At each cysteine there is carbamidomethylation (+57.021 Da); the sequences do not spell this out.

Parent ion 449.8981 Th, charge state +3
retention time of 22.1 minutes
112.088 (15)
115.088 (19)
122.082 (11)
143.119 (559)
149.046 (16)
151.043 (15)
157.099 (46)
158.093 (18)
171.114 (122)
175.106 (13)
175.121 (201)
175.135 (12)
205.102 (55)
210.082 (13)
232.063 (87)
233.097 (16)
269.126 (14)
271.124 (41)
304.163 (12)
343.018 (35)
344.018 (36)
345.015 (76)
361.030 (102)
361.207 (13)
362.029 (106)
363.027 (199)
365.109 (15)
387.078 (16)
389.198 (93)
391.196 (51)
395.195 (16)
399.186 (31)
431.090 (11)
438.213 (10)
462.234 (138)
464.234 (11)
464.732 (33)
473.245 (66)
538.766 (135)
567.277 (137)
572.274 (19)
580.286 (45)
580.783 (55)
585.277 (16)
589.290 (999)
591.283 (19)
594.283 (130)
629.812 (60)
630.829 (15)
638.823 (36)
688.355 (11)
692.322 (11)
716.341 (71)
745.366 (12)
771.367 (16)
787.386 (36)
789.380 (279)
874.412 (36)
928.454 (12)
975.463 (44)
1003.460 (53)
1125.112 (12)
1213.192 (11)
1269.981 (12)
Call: AVTMRPTEASER
How sure: 99%
Other contenders: -
Chemical formula: C54H94N18O20S
Share of listed intensity explained: 65%
Protein match: Docking protein 2 (DOK2, O60496)
Protein's organism: Homo sapiens
Peak labels: y1 (175.121), y2 (304.163), y3 (391.196), y4 (462.234), y5 (591.283), y6 (692.322), y7 (789.380), y7++ (395.195), y8++ (473.245), y9++ (538.766), y10++ (589.290), y11++ (638.823), b2 (171.114), y1-NH3 (158.093), y7-H2O (771.367), y8-NH3 (928.454), y8-NH3++ (464.732), y10-H2O++ (580.286), a2 (143.119), TM-CO internal (205.102), TM internal (233.097), TMR internal (389.198), imm R-NH3 (112.088), y10-H2O++ 13C (580.783)

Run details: The sample comes from Homo sapiens. Fragmentation was done with HCD.